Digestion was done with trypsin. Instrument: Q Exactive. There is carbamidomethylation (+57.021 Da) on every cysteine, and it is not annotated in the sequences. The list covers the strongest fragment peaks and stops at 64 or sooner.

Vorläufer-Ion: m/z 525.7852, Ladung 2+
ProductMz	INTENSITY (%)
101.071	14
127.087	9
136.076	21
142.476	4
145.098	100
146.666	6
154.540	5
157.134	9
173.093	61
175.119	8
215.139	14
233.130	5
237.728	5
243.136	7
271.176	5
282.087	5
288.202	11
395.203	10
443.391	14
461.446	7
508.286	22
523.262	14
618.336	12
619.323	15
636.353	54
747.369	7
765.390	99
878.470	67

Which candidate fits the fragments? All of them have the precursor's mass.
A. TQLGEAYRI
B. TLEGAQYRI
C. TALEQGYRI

C; TALEQGYRI.

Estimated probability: 99%
Ion assignments: 101.07 imm(Q), 136.08 imm(Y), 145.10 a_2, 173.09 b_2, 271.18 y_2-NH3, 288.20 y_2, 508.29 y_4, 619.32 y_5-NH3, 636.35 y_5, 747.37 y_6-H2O, 765.39 y_6, 878.47 y_7